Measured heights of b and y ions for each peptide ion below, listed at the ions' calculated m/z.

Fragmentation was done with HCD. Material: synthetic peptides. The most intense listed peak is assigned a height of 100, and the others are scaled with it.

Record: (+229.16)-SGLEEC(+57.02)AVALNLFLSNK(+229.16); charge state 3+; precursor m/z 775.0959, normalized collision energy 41
317.20 5 b1
374.22 5 b2
376.28 45 y1
487.31 29 b3
490.32 34 y2
577.35 81 y3
616.35 42 b4
690.43 47 y4
745.39 33 b5
837.50 41 y5
905.42 39 b6
950.59 8 y6
976.46 100 b7
1064.63 7 y7
1075.53 34 b8
1146.57 31 b9
1259.65 6 b10
1373.69 5 b11

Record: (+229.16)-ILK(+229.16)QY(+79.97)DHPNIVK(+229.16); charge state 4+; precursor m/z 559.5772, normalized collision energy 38
238.18 1 y2²⁺
343.25 11 b1
376.28 87 y1
400.27 46 y5²⁺
407.30 7 b3²⁺
456.34 6 b2
468.80 4 y6²⁺
471.33 8 b4²⁺
475.34 100 y2
479.59 21 b7³⁺
511.95 2 b8³⁺
526.31 2 y7²⁺
549.96 44 b9³⁺
587.65 7 b10³⁺
588.43 44 y3
592.85 6 b5²⁺
620.68 2 b11³⁺
650.36 82 b6²⁺
702.47 27 y4
718.89 51 b7²⁺
799.52 14 y5
813.60 1 b3
824.44 2 b9²⁺

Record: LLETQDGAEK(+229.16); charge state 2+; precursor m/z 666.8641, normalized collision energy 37
227.18 56 b2
356.22 17 b3
376.28 73 y1
505.32 63 y2
576.36 31 y3
633.38 100 y4
748.40 83 y5
876.46 26 y6
977.51 34 y7
1106.55 13 y8

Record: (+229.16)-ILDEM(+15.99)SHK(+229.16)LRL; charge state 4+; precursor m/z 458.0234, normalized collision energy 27
288.20 4 y2
299.21 10 y5³⁺
328.22 10 y6³⁺
343.25 26 b1
377.23 19 y7³⁺
379.78 21 y4²⁺
401.29 7 y3
420.24 37 y8³⁺
448.31 58 y5²⁺
456.34 25 b2
476.94 7 b8³⁺
491.82 100 y6²⁺
496.28 2 y10³⁺
514.63 3 b9³⁺
536.27 3 b7²⁺
565.34 24 y7²⁺
566.66 1 b10³⁺
571.37 75 b3
629.86 7 y8²⁺
687.37 4 y9²⁺
700.41 27 b4
743.92 3 y10²⁺
847.44 2 b5
934.48 1 b6

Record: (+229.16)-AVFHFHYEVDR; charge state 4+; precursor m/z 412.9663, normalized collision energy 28
175.12 43 y1
195.11 3 y3²⁺
290.15 28 y2
301.21 34 b1
323.51 15 b6³⁺
341.16 17 y5²⁺
342.71 35 b4²⁺
368.17 23 y8³⁺
377.87 5 b7³⁺
389.21 100 y3
400.28 94 b2
409.69 20 y6²⁺
416.24 17 b5²⁺
417.20 7 y9³⁺
420.88 29 b8³⁺
453.91 1 b9³⁺
483.23 37 y7²⁺
484.77 82 b6²⁺
492.25 2 b10³⁺
518.26 68 y4
547.34 46 b3
551.76 36 y8²⁺
566.30 10 b7²⁺
625.29 6 y9²⁺
630.82 12 b8²⁺
674.83 1 y10²⁺
681.32 30 y5
684.40 19 b4
818.38 12 y6
831.47 30 b5
965.45 5 y7

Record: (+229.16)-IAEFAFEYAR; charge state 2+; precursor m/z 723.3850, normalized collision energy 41
175.12 98 y1
246.16 15 y2
343.25 55 b1
409.22 56 y3
414.29 31 b2
538.26 13 y4
543.33 73 b3
685.33 9 y5
690.40 69 b4
756.37 12 y6
761.44 100 b5
903.44 35 y7
908.51 33 b6
1032.48 12 y8
1037.55 31 b7
1103.52 49 y9
1200.61 3 b8